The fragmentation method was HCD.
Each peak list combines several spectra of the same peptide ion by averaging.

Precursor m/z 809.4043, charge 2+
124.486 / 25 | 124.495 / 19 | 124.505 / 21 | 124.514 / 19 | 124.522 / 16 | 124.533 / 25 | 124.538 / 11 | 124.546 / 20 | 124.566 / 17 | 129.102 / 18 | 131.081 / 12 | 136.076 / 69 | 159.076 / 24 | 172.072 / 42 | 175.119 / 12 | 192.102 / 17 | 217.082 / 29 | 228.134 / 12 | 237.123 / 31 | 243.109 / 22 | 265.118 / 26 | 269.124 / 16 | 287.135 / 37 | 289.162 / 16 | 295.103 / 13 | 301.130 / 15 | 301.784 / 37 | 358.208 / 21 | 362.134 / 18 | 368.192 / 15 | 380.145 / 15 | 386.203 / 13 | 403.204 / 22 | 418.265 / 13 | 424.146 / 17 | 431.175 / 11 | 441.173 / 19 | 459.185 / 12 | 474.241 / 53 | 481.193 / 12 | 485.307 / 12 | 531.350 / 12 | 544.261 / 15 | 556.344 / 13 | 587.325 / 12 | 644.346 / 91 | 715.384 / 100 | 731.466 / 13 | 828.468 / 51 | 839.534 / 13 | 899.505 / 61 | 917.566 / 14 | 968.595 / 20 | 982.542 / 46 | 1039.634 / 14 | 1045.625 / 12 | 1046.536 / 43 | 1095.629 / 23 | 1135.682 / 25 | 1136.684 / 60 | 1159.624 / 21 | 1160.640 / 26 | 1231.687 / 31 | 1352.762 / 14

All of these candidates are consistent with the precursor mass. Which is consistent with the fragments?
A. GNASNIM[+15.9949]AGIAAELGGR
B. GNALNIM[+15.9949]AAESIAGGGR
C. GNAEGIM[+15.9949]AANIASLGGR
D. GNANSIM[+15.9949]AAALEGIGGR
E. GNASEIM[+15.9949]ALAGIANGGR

E, GNASEIM[+15.9949]ALAGIANGGR. b and y ions with a match: 4 for A, 4 for B, 4 for C, 4 for D and 14 for E.

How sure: 0.99
Peak identities: y1+ at 175.12; y3+ at 289.16; y4+ at 403.20; y5+ at 474.24; y6+ at 587.33; y7+ at 644.35; y8+ at 715.38; y9+ at 828.47; y10+ at 899.51; y11+ at 1046.54; y12+ at 1159.62; b2+ at 172.07; b3+ at 243.11; b5+ at 459.19; y11-CH4SO+ at 982.54; y12-CH4SO+ at 1095.63; b5-H2O+ at 441.17; y12+ M+1 at 1160.64